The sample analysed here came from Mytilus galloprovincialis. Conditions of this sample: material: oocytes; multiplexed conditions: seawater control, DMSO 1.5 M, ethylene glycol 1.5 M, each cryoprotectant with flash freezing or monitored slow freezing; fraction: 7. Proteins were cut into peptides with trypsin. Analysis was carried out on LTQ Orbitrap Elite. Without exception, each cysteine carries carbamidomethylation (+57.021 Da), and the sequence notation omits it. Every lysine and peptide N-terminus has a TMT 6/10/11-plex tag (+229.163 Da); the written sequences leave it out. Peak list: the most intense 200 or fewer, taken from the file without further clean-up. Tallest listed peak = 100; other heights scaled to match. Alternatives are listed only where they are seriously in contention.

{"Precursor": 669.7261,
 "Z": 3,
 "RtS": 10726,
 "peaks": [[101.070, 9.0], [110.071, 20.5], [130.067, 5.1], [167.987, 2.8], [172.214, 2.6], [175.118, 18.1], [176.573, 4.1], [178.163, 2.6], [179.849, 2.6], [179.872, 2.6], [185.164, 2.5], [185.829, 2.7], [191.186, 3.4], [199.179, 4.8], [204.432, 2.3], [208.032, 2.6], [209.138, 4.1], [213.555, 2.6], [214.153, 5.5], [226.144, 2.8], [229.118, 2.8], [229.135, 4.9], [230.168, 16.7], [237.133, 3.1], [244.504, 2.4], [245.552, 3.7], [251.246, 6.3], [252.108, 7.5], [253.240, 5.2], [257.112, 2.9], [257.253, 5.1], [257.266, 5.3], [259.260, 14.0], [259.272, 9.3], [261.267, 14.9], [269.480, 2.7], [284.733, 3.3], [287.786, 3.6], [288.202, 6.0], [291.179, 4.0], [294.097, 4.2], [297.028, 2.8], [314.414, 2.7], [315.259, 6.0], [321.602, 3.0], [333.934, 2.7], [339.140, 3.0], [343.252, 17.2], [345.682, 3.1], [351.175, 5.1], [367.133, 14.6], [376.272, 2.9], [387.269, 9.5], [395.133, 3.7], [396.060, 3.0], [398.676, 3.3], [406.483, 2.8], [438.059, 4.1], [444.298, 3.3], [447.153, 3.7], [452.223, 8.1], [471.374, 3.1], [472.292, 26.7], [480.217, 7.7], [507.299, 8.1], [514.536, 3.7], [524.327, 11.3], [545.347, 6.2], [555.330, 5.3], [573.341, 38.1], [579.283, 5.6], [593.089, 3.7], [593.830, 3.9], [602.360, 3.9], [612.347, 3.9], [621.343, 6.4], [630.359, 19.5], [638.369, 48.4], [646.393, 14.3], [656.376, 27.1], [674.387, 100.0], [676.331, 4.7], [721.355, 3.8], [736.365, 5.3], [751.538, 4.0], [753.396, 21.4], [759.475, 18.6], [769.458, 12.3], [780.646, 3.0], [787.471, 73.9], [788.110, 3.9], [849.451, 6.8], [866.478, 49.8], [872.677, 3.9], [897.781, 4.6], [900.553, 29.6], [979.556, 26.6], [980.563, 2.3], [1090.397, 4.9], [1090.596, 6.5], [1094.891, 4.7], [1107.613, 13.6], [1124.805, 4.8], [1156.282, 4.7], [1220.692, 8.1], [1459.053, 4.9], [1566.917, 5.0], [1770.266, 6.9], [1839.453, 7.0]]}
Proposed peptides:
#1 IETTLLQIIDNHVIR (prob. 0.99)
Modified residues: only the fixed ones
Chemical formula: C87[13C]4H156N23[15N]O26
Calculated monoisotopic mass: 2006.1727 Da
Intensity explained: 70%
Bonds covered: 14 of 14
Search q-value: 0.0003
Organism: Mytilus galloprovincialis
Measured neutral mass: 2006.156 Da
Residues the ladder does not order: none
Ions assigned: 175.12 -> y1 | 288.20 -> y2 | 387.27 -> y3 | 524.33 -> y4 | 638.37 -> y5 | 753.40 -> y6 | 866.48 -> y7 | 979.56 -> y8 | 1107.61 -> y9 | 1220.69 -> y10 | 343.25 -> b1 | 472.29 -> b2 | 573.34 -> b3 | 674.39 -> b4 | 787.47 -> b5 | 900.55 -> b6 | 507.30 -> y4-NH3 | 621.34 -> y5-NH3 | 736.37 -> y6-NH3 | 849.45 -> y7-NH3 | 1090.60 -> y9-NH3 | 555.33 -> b3-H2O | 656.38 -> b4-H2O | 769.46 -> b5-H2O | 315.26 -> a1 | 444.30 -> a2 | 545.35 -> a3 | 646.39 -> a4 | 759.48 -> a5 | 209.14 -> internal HV-CO | 229.12 -> internal ID | 237.13 -> internal HV | 252.11 -> internal NH | 351.18 -> internal NHV | 367.13 -> internal DNH | 480.22 -> internal IDNH | 101.07 -> immonium Q | 110.07 -> immonium H | 230.17 -> whole tag | 980.56 -> y8 isotope